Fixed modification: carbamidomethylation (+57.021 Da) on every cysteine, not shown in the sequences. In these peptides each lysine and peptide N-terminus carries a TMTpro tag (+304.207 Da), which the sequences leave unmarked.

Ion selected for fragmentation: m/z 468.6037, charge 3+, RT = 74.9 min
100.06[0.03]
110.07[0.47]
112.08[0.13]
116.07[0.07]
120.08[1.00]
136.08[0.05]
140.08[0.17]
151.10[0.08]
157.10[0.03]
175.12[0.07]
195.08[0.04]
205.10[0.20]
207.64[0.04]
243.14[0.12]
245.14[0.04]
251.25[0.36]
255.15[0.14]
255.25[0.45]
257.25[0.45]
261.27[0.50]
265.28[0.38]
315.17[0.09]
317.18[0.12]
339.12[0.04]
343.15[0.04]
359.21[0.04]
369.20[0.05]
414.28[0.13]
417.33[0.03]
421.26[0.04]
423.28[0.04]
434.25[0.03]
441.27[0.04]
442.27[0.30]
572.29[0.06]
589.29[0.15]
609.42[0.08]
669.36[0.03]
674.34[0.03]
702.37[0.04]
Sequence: HFLIETSPR (95%)
PTMs: only the fixed ones | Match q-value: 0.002
Interpreted peaks: y1 +R = 175.12 | y3 +SP = 359.21 | y5 +ET = 589.29 | y6 +I = 702.37 | b1 +H = 442.27 | y2-NH3 = 255.15 | a1 = 414.28 | imm(H) = 110.07 | imm(F) = 120.08

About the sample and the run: The sample was prepared from Cricetulus griseus. Sample details: run type: fraction series; strain: CHO-K1 GS; material: cells; extract: tryptic peptides, high pH reversed-phase fraction; fraction: fraction 3. Proteins were subjected to digestion with trypsin. The mass spectrometer used for acquisition was timsTOF Pro.